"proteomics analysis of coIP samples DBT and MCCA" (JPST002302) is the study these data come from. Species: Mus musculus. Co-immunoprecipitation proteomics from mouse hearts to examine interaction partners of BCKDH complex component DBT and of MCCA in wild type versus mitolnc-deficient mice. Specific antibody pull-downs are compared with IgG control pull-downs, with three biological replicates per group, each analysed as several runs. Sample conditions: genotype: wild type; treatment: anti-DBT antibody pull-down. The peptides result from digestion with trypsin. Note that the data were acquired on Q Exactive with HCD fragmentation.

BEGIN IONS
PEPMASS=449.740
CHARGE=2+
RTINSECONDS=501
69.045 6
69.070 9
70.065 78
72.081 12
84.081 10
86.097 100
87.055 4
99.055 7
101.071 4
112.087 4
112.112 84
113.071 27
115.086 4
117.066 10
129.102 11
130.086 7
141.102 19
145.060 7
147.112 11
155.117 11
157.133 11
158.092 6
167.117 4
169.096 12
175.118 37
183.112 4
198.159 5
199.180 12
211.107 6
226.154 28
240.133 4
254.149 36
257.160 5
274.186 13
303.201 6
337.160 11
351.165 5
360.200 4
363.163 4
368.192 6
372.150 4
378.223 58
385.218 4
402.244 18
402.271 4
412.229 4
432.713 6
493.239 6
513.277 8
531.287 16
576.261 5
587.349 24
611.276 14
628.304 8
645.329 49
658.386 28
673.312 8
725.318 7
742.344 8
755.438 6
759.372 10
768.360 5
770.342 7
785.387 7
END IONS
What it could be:
  [Carbamidomethyl]-VPNENIR | tentative
Precursor neutral mass: 897.465 Da
Marked peaks:
m/z 70.065: imm P
m/z 72.081: imm V
m/z 86.097: imm L/I
m/z 87.055: imm N
m/z 112.087: imm R-NH3
m/z 129.102: a1
m/z 158.092: y1-NH3
m/z 175.118: y1
m/z 226.154: a2
m/z 254.149: b2
m/z 351.165: b3-NH3
m/z 368.192: b3
m/z 385.218: y3-NH3
m/z 402.244: y3
m/z 513.277: y4-H2O
m/z 531.287: y4
m/z 611.276: b5
m/z 628.304: y5-NH3
m/z 645.329: y5